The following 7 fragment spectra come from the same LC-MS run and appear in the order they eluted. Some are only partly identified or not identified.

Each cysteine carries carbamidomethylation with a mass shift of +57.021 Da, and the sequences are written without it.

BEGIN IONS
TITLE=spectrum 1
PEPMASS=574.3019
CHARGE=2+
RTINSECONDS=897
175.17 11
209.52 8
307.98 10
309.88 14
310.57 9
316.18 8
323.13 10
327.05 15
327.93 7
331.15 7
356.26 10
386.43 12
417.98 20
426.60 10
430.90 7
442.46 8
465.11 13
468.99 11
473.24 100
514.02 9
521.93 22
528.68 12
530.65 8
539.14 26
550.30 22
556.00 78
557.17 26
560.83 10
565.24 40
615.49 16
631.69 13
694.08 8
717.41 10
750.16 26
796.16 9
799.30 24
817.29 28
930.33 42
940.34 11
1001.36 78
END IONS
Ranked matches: {"SDLDRTELAK": "99%"}
Modifications: none
Precursor mass error: +1.0 ppm
Explained intensity: 45%
Bond coverage: 7 of 9
Species: Trichococcus patagoniensis
Observed mass: 1146.589 Da
Matched peaks: 331.15 is y3, 717.41 is y6, 473.24 is y8²⁺, 530.65 is y9²⁺, 316.18 is b3, 430.90 is b4, 817.29 is b7, 930.33 is b8, 1001.36 is b9, 799.30 is b7-H2O, 175.17 is a2, 565.24 is p-H2O²⁺

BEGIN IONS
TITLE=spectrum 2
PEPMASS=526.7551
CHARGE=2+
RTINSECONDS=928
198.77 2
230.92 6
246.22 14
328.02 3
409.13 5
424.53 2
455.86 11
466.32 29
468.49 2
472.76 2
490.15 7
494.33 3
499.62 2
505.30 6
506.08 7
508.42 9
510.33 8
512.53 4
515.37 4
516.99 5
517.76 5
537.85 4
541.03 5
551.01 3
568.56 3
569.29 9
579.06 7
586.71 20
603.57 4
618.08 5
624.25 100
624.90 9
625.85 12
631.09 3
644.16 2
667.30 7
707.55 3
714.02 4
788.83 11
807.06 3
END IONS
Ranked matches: {"ESEQLGYAR": "90%"}
Modifications: none
Precursor mass error: +2.1 ppm
Explained intensity: 19%
Bond coverage: 3 of 8
Species: Trichococcus patagoniensis
Observed mass: 1051.496 Da
Matched peaks: 246.22 is y2, 409.13 is y3, 466.32 is y4, 644.16 is b6, 328.02 is b3-H2O, 569.29 is b5-H2O, 517.76 is p-H2O²⁺

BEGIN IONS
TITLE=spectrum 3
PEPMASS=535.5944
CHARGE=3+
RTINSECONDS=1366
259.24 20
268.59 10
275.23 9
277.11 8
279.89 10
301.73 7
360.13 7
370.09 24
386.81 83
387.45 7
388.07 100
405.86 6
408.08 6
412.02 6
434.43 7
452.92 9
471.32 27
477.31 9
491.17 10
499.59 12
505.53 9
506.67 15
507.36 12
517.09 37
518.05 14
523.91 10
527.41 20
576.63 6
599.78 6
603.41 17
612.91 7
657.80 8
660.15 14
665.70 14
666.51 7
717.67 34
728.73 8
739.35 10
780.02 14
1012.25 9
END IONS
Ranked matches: {"GNDIHTVEYWDKK": "90%"}
Modifications: none
Precursor mass error: -1.1 ppm
Explained intensity: 23%
Bond coverage: 5 of 12
Species: Trichococcus patagoniensis
Observed mass: 1603.761 Da
Matched peaks: 275.23 is y2, 739.35 is y5, 370.09 is y5²⁺, 603.41 is y9²⁺, 660.15 is y10²⁺, 717.67 is y11²⁺, 665.70 is b11²⁺, 360.13 is b7-H2O²⁺, 259.24 is a3

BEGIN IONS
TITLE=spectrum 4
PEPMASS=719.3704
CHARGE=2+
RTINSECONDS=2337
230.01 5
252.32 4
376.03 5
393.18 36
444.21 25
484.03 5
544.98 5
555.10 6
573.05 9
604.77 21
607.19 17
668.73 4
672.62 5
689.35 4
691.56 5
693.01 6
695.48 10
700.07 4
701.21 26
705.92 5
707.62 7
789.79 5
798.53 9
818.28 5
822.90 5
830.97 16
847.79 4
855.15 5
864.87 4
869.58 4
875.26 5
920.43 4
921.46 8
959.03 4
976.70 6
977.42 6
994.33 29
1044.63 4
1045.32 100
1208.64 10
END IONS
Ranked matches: {"NDYPDLLYPSLK": "90%"}
Modifications: none
Precursor mass error: +5.2 ppm
Explained intensity: 67%
Bond coverage: 4 of 11
Species: Trichococcus patagoniensis
Observed mass: 1436.726 Da
Matched peaks: 444.21 is y4, 607.19 is y5, 1045.32 is y9, 1208.64 is y10, 604.77 is y10²⁺, 230.01 is b2, 393.18 is b3, 830.97 is b7, 994.33 is b8, 376.03 is b3-NH3, 700.07 is b6-H2O, 701.21 is b6-NH3, 977.42 is b8-NH3

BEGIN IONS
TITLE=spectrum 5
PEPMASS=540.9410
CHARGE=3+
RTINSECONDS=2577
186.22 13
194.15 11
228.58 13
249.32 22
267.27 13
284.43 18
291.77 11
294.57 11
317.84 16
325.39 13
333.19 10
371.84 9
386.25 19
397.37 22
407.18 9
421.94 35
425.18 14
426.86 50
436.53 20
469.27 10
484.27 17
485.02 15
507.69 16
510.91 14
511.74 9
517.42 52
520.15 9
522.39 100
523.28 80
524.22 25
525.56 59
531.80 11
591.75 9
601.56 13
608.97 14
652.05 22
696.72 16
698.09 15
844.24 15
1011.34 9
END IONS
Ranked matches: unknown
Observed mass: 1619.801 Da

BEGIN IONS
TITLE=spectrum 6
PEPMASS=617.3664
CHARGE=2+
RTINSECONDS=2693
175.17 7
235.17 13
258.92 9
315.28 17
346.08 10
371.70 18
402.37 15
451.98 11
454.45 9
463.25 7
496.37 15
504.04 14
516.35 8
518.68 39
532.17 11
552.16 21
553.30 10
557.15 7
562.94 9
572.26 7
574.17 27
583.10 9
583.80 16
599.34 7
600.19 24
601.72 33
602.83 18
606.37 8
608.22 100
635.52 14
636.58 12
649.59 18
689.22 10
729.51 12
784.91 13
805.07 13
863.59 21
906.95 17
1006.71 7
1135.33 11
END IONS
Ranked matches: unassigned
Observed mass: 1232.718 Da

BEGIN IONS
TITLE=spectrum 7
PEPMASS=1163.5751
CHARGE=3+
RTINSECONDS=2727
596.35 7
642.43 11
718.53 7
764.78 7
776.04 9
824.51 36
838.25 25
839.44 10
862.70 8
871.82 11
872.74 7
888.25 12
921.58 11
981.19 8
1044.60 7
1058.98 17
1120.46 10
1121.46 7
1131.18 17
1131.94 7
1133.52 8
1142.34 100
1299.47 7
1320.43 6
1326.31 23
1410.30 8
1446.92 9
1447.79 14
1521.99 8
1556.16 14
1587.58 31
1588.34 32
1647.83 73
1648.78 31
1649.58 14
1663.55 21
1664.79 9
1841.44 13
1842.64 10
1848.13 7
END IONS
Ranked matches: {"KADPAILEPM(+15.99)M(+15.99)AVEITVPDDYLGDVMGHVSSR": "90%"}
Modifications: oxidation on M10 and oxidation on M11
Precursor mass error: +10.4 ppm
Explained intensity: 51%
Bond coverage: 11 of 31
Species: Trichococcus patagoniensis
Observed mass: 3487.703 Da
Matched peaks: 642.43 is y6, 1044.60 is y10, 1320.43 is y12, 718.53 is y13²⁺, 776.04 is y14²⁺, 1647.83 is y15, 824.51 is y15²⁺, 981.19 is y18²⁺, 1326.31 is y24²⁺, 1446.92 is y26²⁺, 1587.58 is y29²⁺, 1058.98 is y29³⁺, 596.35 is b6, 838.25 is b8, 764.78 is b14²⁺, 871.82 is b16²⁺, 921.58 is b17²⁺, 839.44 is b8 M+1, 1648.78 is y15 M+1

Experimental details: The sample derives from Trichococcus patagoniensis. The study examines cold adaptation in the psychrotolerant bacterium Trichococcus patagoniensis, which grows best at 30 °C but can grow below 0 °C and produces exopolysaccharide in the cold. Proteomes of cells grown at 0 °C and 30 °C were compared in quadruplicate cultures. Each sample was split into 4 gel slices, and the exopolysaccharide was characterised. Recorded for this sample: strain: DSM 18806T; material: cells; treatment: growth at 30 °C; extract: French press lysate, in-gel tryptic digest; fraction: gel slice a. Digestion protease: trypsin. Fragmentation was carried out by CID, with LTQ Orbitrap as the instrument. MS2 resolution: low (0.5 m/z tolerance).